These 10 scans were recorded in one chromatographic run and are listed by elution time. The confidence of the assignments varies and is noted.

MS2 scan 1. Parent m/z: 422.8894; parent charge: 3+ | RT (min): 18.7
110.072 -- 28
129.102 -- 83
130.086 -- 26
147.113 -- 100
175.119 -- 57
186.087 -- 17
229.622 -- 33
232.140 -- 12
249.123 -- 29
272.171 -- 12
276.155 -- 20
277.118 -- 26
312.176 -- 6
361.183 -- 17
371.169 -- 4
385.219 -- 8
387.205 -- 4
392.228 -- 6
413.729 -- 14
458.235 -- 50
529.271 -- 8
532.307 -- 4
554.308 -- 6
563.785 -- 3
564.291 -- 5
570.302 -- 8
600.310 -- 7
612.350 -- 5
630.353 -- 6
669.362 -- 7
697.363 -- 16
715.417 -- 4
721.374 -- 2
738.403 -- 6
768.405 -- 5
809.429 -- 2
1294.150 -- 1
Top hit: GQNAKAPAAPADR
Confidence: near certain
Runners-up: -
Identified fragments:
  175.119 y_1
  361.183 y_3
  458.235 y_4
  229.622 y_4 2+
  529.271 y_5
  600.310 y_6
  697.363 y_7
  768.405 y_8
  186.087 b_2
  371.169 b_4
  570.302 b_6
  809.429 b_9
  721.374 b_8-NH3
  385.219 NAKA internal

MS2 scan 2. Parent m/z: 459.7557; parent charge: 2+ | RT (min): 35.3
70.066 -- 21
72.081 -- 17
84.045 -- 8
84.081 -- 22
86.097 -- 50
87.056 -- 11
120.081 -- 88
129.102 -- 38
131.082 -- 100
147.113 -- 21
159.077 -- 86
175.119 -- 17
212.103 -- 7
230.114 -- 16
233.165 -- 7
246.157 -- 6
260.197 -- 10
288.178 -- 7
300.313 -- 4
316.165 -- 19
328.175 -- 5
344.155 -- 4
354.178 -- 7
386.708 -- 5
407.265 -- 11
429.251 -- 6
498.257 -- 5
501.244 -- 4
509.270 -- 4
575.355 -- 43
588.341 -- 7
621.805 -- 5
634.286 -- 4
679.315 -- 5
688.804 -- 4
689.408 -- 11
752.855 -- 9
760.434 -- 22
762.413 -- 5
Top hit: SAANPAFLK
Confidence: near certain
Runners-up: -
Identified fragments:
  147.113 y_1
  260.197 y_2
  407.265 y_3
  575.355 y_5
  288.178 y_5 2+
  760.434 y_7
  159.077 b_2
  230.114 b_3
  344.155 b_4
  129.102 y_1-H2O
  212.103 b_3-H2O
  131.082 a_2
  316.165 PAF internal
  354.178 AANP internal
  429.251 PAFL internal
  70.066 immonium P
  84.081 immonium K-NH3
  86.097 immonium L/I
  87.056 immonium N
  120.081 immonium F

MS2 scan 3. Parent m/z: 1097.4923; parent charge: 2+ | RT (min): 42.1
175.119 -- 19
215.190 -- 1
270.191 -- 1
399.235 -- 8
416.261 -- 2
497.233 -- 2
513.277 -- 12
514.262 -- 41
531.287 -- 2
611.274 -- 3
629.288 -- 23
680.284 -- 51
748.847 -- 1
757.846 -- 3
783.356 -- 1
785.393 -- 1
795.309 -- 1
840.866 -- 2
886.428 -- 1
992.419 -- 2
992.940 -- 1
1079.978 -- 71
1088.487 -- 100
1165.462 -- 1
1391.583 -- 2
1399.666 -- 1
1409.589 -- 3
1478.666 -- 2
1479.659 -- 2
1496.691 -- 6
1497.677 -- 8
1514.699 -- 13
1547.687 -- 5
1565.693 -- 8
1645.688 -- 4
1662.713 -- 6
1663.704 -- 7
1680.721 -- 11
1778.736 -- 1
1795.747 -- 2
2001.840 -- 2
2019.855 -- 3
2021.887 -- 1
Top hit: RLEDDRAWQGTADGGMMER
Confidence: very likely
Runners-up: -
Identified fragments:
  175.119 y_1
  680.284 y_6
  795.309 y_7
  1409.589 y_13
  1565.693 y_14
  783.356 y_14 2+
  1680.721 y_15
  840.866 y_15 2+
  1795.747 y_16
  270.191 b_2
  399.235 b_3
  514.262 b_4
  629.288 b_5
  785.393 b_6
  1399.666 b_12
  1514.699 b_13
  757.846 b_13 2+
  2019.855 b_18
  1391.583 y_13-H2O
  1547.687 y_14-H2O
  1662.713 y_15-H2O
  1663.704 y_15-NH3
  1778.736 y_16-NH3
  497.233 b_4-NH3
  611.274 b_5-H2O
  1496.691 b_13-H2O
  1497.677 b_13-NH3
  748.847 b_13-H2O 2+
  2001.840 b_18-H2O
  1088.487 precursor-H2O 2+

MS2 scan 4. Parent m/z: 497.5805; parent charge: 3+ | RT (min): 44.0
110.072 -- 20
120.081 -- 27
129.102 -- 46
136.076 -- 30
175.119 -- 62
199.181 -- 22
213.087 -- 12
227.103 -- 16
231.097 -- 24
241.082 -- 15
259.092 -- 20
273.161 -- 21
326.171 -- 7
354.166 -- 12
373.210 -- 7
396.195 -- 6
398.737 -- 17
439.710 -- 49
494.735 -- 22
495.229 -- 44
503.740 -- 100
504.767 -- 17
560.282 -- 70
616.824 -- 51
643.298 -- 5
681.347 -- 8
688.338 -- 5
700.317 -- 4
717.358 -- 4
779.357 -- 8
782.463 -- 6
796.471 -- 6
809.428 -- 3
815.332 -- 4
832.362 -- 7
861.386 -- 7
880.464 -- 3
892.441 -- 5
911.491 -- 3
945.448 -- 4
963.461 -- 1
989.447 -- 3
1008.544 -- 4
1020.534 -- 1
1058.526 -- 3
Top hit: EELIQSMDRVDR
Confidence: near certain
Runners-up: -
Identified fragments:
  175.119 y_1
  273.161 y_4 2+
  396.195 y_6 2+
  439.710 y_7 2+
  503.740 y_8 2+
  560.282 y_9 2+
  616.824 y_10 2+
  681.347 y_11 2+
  259.092 b_2
  861.386 y_7-NH3
  989.447 y_8-NH3
  494.735 y_8-H2O 2+
  495.229 y_8-NH3 2+
  241.082 b_2-H2O
  354.166 b_3-H2O
  231.097 a_2

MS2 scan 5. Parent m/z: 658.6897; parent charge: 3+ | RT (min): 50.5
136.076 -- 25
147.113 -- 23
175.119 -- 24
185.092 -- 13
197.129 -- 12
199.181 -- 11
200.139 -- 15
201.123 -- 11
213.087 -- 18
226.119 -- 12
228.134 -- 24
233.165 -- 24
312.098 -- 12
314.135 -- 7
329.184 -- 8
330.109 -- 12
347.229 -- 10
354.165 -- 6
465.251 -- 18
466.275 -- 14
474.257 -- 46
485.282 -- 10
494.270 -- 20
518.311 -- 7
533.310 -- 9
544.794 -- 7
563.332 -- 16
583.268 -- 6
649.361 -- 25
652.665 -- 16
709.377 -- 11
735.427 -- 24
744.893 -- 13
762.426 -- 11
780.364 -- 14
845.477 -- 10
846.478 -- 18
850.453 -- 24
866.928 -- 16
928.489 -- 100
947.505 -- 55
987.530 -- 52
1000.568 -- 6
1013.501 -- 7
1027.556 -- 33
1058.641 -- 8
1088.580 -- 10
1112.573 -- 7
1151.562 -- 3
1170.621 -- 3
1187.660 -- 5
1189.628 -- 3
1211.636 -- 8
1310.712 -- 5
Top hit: FLTRPSPEVPDTSTVTVK
Confidence: very likely
Runners-up: -
Identified fragments:
  147.113 y_1
  347.229 y_3
  735.427 y_7
  850.453 y_8
  947.505 y_9
  474.257 y_9 2+
  518.311 b_4
  928.489 b_8
  1027.556 b_9
  465.251 y_9-H2O 2+
  233.165 a_2
  987.530 precursor 2+
  185.092 PS internal
  197.129 VP internal
  201.123 TV internal
  213.087 PD internal
  314.135 SPE internal

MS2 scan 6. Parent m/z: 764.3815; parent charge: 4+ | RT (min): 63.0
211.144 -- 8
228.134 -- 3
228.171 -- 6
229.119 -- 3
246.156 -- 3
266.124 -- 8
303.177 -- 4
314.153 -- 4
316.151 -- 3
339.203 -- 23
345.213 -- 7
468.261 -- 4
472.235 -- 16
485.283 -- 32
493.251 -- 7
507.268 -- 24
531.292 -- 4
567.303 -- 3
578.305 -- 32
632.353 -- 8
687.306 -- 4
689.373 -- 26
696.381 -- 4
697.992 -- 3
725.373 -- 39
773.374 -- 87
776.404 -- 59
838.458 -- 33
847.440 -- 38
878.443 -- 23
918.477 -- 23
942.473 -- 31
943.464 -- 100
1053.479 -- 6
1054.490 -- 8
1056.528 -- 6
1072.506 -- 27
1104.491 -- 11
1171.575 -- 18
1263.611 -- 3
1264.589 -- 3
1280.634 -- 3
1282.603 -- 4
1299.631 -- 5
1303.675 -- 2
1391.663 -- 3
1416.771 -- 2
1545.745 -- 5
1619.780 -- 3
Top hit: HQNLPQEREGEGGLPLQVEPEWRNEL
Confidence: very likely
Runners-up: -
Identified fragments:
  531.292 y_4
  943.464 y_7
  472.235 y_7 2+
  1072.506 y_8
  1171.575 y_9
  1299.631 y_10
  266.124 b_2
  493.251 b_4
  1545.745 b_14
  773.374 b_14 2+
  878.443 b_16 2+
  942.473 b_17 2+
  1056.528 b_19 2+
  1054.490 y_8-H2O
  1282.603 y_10-NH3
  211.144 LP internal
  228.134 NL internal
  229.119 VE internal
  339.203 LPQ internal

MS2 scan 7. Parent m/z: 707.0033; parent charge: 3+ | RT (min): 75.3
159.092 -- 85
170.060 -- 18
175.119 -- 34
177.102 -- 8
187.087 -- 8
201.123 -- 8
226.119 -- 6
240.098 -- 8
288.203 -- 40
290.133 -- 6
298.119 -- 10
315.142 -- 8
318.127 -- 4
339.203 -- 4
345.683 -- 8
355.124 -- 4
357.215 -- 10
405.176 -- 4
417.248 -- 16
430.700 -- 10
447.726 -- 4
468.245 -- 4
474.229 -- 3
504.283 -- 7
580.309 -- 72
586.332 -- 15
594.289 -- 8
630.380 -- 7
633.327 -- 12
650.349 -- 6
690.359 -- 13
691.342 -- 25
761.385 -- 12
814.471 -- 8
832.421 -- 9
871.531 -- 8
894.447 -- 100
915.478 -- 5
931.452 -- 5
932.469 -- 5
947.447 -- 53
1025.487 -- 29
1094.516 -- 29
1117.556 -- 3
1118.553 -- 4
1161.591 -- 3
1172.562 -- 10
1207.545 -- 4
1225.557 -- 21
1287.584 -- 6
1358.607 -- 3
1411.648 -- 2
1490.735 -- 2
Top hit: KVEFEQADFMWQYELR
Confidence: near certain
Runners-up: -
Identified fragments:
  175.119 y_1
  288.203 y_2
  417.248 y_3
  580.309 y_4
  894.447 y_6
  447.726 y_6 2+
  1025.487 y_7
  1172.562 y_8
  1287.584 y_9
  357.215 b_3
  504.283 b_4
  633.327 b_5
  761.385 b_6
  832.421 b_7
  947.447 b_8
  474.229 b_8 2+
  1094.516 b_9
  1225.557 b_10
  1411.648 b_11
  690.359 y_5-H2O
  691.342 y_5-NH3
  345.683 y_5-H2O 2+
  339.203 b_3-H2O
  1207.545 b_10-H2O
  290.133 MW-CO internal
  318.127 MW internal
  405.176 FEQ internal
  159.092 immonium W

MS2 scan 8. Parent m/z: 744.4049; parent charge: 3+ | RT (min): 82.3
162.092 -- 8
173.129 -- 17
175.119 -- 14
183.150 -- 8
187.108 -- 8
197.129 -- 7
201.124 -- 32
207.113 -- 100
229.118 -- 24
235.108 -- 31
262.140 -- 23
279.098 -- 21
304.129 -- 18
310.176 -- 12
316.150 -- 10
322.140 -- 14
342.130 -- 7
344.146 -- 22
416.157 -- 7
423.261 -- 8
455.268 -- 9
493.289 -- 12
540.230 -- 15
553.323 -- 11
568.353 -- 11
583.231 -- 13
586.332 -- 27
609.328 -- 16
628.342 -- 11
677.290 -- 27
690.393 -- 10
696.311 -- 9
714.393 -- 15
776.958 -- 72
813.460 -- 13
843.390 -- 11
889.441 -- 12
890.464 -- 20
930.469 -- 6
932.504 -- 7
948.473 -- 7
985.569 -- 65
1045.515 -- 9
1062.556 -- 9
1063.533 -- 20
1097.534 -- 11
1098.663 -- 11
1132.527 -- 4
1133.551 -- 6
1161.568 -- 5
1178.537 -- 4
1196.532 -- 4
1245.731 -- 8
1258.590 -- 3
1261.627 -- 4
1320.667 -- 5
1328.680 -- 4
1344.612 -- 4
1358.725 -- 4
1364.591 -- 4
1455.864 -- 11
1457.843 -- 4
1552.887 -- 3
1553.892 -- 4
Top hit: SFSLDEPPLFIPDNIATVKK
Confidence: very likely
Runners-up: -
Identified fragments:
  985.569 y_9
  493.289 y_9 2+
  1098.663 y_10
  1245.731 y_11
  1455.864 y_13
  776.958 y_14 2+
  235.108 b_2
  322.140 b_3
  1133.551 b_10
  304.129 b_3-H2O
  207.113 a_2
  316.150 SLD internal
  342.130 DEP internal
  455.268 PPLF internal
  568.353 PPLFI internal

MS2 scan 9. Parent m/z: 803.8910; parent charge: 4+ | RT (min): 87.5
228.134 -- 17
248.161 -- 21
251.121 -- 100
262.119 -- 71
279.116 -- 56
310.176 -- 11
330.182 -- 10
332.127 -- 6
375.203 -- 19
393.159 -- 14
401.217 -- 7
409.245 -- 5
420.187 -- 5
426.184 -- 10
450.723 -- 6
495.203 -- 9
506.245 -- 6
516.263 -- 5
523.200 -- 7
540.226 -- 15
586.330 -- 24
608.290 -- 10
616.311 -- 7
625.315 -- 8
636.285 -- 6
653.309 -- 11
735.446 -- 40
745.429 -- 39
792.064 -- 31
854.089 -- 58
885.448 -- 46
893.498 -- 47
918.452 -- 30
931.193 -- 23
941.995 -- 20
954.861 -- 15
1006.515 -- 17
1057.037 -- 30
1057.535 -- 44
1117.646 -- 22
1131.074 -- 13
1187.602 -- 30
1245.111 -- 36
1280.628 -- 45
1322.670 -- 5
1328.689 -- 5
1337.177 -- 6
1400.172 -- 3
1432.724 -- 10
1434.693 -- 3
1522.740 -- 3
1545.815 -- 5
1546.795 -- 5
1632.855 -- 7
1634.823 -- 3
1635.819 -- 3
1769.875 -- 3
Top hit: FMFNIADGGFTELHSLWQNEERAATVTK
Confidence: near certain
Runners-up: -
Identified fragments:
  248.161 y_2
  1432.724 y_12
  1545.815 y_13
  1632.855 y_14
  1769.875 y_15
  885.448 y_15 2+
  941.995 y_16 2+
  1006.515 y_17 2+
  1057.037 y_18 2+
  1187.602 y_21 2+
  792.064 y_21 3+
  1245.111 y_22 2+
  1280.628 y_23 2+
  854.089 y_23 3+
  1337.177 y_24 2+
  279.116 b_2
  426.184 b_3
  540.226 b_4
  653.309 b_5
  523.200 b_4-NH3
  636.285 b_5-NH3
  251.121 a_2
  625.315 a_5
  228.134 NI internal
  262.119 FN internal
  375.203 FNI internal
  393.159 MFN internal
  506.245 MFNI internal
  1057.535 y_18 2+ isotope

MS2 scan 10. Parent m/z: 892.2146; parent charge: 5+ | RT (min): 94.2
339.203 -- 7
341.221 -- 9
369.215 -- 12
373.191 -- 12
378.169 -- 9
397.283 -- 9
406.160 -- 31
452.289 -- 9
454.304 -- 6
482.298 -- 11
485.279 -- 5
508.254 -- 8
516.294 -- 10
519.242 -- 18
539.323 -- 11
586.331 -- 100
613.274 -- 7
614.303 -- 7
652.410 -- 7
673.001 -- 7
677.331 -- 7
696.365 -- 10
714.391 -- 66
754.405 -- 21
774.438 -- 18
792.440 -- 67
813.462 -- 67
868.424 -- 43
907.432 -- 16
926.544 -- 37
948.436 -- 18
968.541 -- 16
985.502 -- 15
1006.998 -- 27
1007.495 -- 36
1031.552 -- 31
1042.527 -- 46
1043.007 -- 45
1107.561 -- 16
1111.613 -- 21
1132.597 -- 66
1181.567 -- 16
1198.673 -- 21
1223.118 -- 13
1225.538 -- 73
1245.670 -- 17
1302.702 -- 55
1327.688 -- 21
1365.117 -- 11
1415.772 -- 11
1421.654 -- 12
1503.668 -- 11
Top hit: GILLMTASENEDNDILWCVNHDTFPFQKPMMETQMTTR
Confidence: toss-up
Runners-up: -
Identified fragments:
  508.254 y_4
  1225.538 y_10
  613.274 y_10 2+
  677.331 y_11 2+
  397.283 b_4
  1503.668 b_14

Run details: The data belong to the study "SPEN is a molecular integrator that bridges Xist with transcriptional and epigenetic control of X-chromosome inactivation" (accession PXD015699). Organism(s): Mus musculus. Sample details: material: nuclear extract; extract: GFP-trap immunoprecipitate. The proteins were cleaved with trypsin. Fragmentation: HCD; instrument: Q Exactive HF-X.